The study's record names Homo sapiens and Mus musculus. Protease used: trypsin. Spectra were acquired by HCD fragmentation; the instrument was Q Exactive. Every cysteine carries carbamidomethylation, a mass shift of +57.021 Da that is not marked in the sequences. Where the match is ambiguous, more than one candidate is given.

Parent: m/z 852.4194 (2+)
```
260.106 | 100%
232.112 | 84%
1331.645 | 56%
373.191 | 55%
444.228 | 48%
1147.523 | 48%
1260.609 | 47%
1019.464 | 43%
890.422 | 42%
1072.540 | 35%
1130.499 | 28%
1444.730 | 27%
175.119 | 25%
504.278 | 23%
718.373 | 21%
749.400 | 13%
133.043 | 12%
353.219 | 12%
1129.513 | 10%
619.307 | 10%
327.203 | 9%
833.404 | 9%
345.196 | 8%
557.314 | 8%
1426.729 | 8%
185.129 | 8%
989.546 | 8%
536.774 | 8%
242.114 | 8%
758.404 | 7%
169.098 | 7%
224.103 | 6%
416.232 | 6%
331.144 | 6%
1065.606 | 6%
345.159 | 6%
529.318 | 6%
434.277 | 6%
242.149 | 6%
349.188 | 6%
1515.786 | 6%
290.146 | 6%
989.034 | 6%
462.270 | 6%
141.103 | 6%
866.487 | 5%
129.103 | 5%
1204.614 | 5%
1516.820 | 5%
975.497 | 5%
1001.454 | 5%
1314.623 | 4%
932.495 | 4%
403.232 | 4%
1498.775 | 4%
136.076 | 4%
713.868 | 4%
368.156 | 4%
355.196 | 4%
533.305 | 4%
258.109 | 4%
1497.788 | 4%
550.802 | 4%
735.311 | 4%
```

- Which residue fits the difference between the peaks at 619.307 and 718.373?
  A residue mass of 99.068, that of valine (V), matches the observed gap of 99.066.

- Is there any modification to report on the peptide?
  No, nothing to report.

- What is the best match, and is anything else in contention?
  CVIALQEGDVDTLDR
Estimated probability: 99%

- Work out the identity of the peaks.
  175.12 = y1, 290.15 = y2, 403.23 = y3, 504.28 = y4, 619.31 = y5, 718.37 = y6, 833.40 = y7, 890.42 = y8, 1019.46 = y9, 1147.52 = y10, 1260.61 = y11, 1331.65 = y12, 1444.73 = y13, 260.11 = b2, 373.19 = b3, 444.23 = b4, 557.31 = b5, 1001.45 = y9-H2O, 1129.51 = y10-H2O, 1130.50 = y10-NH3, 1314.62 = y12-NH3, 1426.73 = y13-H2O, 713.87 = y13-H2O++, 133.04 = a1, 232.11 = a2, 345.20 = a3, 416.23 = a4, 529.32 = a5, 185.13 = int IA, 242.15 = int LQ, 258.11 = int QE